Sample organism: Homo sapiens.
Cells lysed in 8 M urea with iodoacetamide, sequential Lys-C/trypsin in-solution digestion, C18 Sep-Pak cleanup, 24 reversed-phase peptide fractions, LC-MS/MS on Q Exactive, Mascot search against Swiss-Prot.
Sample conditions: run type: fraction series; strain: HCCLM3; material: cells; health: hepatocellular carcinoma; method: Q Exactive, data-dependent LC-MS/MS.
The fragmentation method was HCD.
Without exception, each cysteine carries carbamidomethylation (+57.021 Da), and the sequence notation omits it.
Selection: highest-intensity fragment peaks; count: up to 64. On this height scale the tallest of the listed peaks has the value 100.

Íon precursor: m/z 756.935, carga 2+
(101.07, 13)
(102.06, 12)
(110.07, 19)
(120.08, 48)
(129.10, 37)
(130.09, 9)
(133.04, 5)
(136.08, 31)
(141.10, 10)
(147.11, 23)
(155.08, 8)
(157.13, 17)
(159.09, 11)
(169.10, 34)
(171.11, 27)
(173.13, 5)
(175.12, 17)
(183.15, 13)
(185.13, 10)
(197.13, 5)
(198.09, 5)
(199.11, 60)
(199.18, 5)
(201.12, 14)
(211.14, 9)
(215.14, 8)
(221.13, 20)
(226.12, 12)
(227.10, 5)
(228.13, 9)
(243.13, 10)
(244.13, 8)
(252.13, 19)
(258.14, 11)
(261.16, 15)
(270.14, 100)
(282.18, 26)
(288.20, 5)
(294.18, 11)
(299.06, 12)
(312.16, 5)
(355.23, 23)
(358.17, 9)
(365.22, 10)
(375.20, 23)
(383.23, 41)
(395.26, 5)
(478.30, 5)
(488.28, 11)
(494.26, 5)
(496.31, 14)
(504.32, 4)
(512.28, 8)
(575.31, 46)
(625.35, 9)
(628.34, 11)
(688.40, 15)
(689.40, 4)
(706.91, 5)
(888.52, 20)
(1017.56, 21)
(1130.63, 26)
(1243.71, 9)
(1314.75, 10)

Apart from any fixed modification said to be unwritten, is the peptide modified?
Modifications to report: none.

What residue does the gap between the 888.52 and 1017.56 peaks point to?
Gap of 129.04 observed, consistent with residue mass 129.04 for glutamate (E).

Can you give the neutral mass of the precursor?
Using (m/z − 1.00728) × 2, the mass is 1511.855 Da.

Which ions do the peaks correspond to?
b3	270.14
b2	199.11
y5	575.31
b4	383.23
y1-H2O	129.10
PA internal	169.10
a2	171.11
PAI internal	282.18
y10	1130.63
y1	147.11
y3	375.20
a4	355.23
y9	1017.56
y8	888.52
b3-H2O	252.13
AI-CO internal	157.13
y6	688.40
y2	261.16
b5	496.31
SL internal	201.12
immonium E	102.06
y4	488.28
PA-CO internal	141.10
LE internal	243.13
b4-H2O	365.22
y12	1314.75
AI internal	185.13
b6	625.35
IN internal	228.13
y11	1243.71
y3-NH3	358.17
y1-NH3	130.09
y2-NH3	244.13
LE-CO internal	215.14
PAIL internal	395.26
SL-CO internal	173.13
b5-H2O	478.30

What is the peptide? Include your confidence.
TPAILESLISINNK, 0.99

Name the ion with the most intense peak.
The annotation at m/z 270.14 is b3, which stands for the first 3 residues (TPA), charge 1+.